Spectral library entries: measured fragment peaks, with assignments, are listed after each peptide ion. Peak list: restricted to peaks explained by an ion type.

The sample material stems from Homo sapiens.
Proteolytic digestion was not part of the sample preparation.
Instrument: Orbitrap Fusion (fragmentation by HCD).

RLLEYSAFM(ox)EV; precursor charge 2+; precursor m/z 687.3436
> 118.0857/100 <y1>
> 120.0802/532 <imm F>
> 136.0750/321 <imm Y>
> 229.1174/325 <y2-H2O>
> 247.1281/142 <y2>
> 394.1634/219 <y3>
> 512.3167/208 <b4>
> 564.2793/201 <b9++>
> 628.8015/420 <b10++>
> 655.3398/92 <precursor-CH4SO++>
> 675.3774/227 <b5>
> 678.3315/165 <precursor-H2O++>
> 744.3999/155 <b6-H2O>
> 762.4105/251 <b6>
> 805.4518/449 <a7>
> 833.4488/999 <b7>
> 952.5237/439 <a8>
> 980.5155/783 <b8>
> 1127.5502/582 <b9>
> 1256.5991/125 <b10>
Match confidence: almost certain, 99%